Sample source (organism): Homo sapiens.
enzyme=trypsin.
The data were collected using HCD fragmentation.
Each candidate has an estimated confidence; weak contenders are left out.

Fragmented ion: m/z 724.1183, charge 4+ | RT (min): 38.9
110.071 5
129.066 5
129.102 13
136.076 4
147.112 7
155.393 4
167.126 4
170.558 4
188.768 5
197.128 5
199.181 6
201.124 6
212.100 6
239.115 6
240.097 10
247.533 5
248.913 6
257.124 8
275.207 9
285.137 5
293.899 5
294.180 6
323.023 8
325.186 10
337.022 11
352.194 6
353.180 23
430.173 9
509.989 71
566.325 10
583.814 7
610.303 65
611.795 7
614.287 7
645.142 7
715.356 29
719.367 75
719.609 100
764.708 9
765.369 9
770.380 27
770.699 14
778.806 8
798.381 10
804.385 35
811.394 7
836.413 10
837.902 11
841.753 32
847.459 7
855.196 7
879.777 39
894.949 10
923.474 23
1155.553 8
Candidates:
* QQILTHQQQLEEQDHLLEDYQKK picked at isotope +1 (confidence 90%)
Modifications: none; Formula: C125H198N36O43; Calculated monoisotopic mass: 2891.4413 Da; Share of listed intensity explained: 45%; Cleavages seen: 8 of 22; From protein: A-kinase anchor protein 9 (AKAP9, Q99996)
Identified fragments: {"H immonium": 110.07, "y1-H2O": 129.10, "Y immonium": 136.08, "y1": 147.11, "b2-H2O": 239.12, "b2-NH3": 240.10, "b2": 257.12, "y2": 275.21, "b3-H2O": 352.19, "b3-NH3": 353.18, "y4": 566.33, "prec-H2O++++": 719.37, "prec-NH3++++": 719.61, "y18+++": 770.38, "y13++": 837.90, "y20+++": 841.75, "y7": 923.47, "b19-NH3++": 1155.55}